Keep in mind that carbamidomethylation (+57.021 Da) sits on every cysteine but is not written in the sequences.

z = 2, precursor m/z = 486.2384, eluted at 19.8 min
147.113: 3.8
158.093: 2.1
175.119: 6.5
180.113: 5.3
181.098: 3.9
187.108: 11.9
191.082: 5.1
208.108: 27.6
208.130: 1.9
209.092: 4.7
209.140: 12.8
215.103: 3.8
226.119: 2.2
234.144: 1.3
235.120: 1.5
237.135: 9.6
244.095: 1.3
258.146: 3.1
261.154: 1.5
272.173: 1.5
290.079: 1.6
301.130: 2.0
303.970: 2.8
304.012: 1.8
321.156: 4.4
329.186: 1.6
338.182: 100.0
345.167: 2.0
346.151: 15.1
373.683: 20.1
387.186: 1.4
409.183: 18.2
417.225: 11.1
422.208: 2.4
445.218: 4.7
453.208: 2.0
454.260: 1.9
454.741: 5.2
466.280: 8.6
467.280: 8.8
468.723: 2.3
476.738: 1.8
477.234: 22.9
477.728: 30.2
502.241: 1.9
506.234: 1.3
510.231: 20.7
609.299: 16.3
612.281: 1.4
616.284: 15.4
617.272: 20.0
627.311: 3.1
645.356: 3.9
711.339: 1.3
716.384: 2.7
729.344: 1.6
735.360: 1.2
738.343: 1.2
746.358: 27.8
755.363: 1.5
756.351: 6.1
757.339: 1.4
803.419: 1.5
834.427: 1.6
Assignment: QPHVGDYR [firm, 99%]
Matched intensity: 76% | Backbone bonds with an ion: 7 of 7 | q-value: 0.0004 | Protein match: Proteasome activator complex subunit 1 (PSME1, Q4U5R3) | Position in protein: 191-198 | Taxon: Bos taurus
Fragment matches:
147.113: 3.8 ?
158.093: 2.1 y1-NH3
175.119: 6.5 y1
180.113: 5.3 ?
181.098: 3.9 ?
187.108: 11.9 ?
191.082: 5.1 ?
208.108: 27.6 b2-H2O
208.130: 1.9 ?
209.092: 4.7 b2-NH3
209.140: 12.8 internal HV-CO
215.103: 3.8 ?
226.119: 2.2 b2
234.144: 1.3 ?
235.120: 1.5 internal PH
237.135: 9.6 internal HV
244.095: 1.3 ?
258.146: 3.1 ?
261.154: 1.5 ?
272.173: 1.5 ?
290.079: 1.6 ?
301.130: 2.0 ?
303.970: 2.8 ?
304.012: 1.8 ?
321.156: 4.4 y2-NH3
329.186: 1.6 ?
338.182: 100.0 y2
345.167: 2.0 b3-H2O
346.151: 15.1 b3-NH3
373.683: 20.1 y6++
387.186: 1.4 ?
409.183: 18.2 internal HVGD
417.225: 11.1 ?
422.208: 2.4 y7++
445.218: 4.7 b4-NH3
453.208: 2.0 y3
454.260: 1.9 ?
454.741: 5.2 ?
466.280: 8.6 ?
467.280: 8.8 ?
468.723: 2.3 ?
476.738: 1.8 ?
477.234: 22.9 precursor-H2O++
477.728: 30.2 precursor-NH3++
502.241: 1.9 b5-NH3
506.234: 1.3 internal PHVGD
510.231: 20.7 y4
609.299: 16.3 y5
612.281: 1.4 ?
616.284: 15.4 b6-H2O
617.272: 20.0 b6-NH3
627.311: 3.1 ?
645.356: 3.9 ?
711.339: 1.3 ?
716.384: 2.7 ?
729.344: 1.6 ?
735.360: 1.2 ?
738.343: 1.2 ?
746.358: 27.8 y6
755.363: 1.5 ?
756.351: 6.1 ?
757.339: 1.4 ?
803.419: 1.5 ?
834.427: 1.6 ?

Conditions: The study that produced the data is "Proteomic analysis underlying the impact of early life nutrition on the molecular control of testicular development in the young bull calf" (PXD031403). The sample originates from Bos taurus. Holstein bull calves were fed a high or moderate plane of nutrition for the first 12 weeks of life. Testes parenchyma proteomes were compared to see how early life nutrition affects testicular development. Conditions of this sample: material: testes parenchyma. Protease used: trypsin. The peptide ions were fragmented by HCD; the mass spectrometer was Q Exactive.